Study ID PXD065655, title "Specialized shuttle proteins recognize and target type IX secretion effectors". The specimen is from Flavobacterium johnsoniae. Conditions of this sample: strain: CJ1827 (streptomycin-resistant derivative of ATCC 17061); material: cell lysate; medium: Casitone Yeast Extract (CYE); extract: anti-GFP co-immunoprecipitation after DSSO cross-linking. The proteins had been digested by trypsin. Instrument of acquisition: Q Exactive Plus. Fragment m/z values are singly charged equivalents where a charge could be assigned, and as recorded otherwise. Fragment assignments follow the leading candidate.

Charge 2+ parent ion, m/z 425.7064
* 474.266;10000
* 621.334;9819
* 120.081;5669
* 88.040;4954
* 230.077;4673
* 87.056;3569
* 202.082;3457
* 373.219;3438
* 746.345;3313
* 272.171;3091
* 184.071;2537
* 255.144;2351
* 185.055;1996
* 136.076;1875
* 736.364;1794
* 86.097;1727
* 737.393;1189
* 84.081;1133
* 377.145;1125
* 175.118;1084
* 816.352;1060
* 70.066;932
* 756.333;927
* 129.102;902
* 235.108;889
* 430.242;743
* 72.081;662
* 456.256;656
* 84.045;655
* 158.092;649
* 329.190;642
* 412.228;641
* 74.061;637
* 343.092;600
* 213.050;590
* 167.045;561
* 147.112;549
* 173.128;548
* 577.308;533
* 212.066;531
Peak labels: y1 +R at 175.118, y2 +P at 272.171, y3 +T at 373.219, y4 +T at 474.266, y5 +F at 621.334, y6 +D at 736.364, b2 +ND at 230.077, b3 +F at 377.145, y1-NH3 at 158.092, y2-NH3 at 255.144, y4-H2O at 456.256, b2-H2O at 212.066, b2-NH3 at 213.050, a1 at 87.056, a2 at 202.082, imm. P at 70.066, imm. T at 74.061, imm. D at 88.040, imm. F at 120.081
Putative peptide: NDFTTPR (secure, 99%)
Modified residues: none | Chemical formula: C36H55N11O13 | Monoisotopic mass: 849.3981 Da | Mass error: +0.2 ppm | Cleavages seen: 6 of 6 | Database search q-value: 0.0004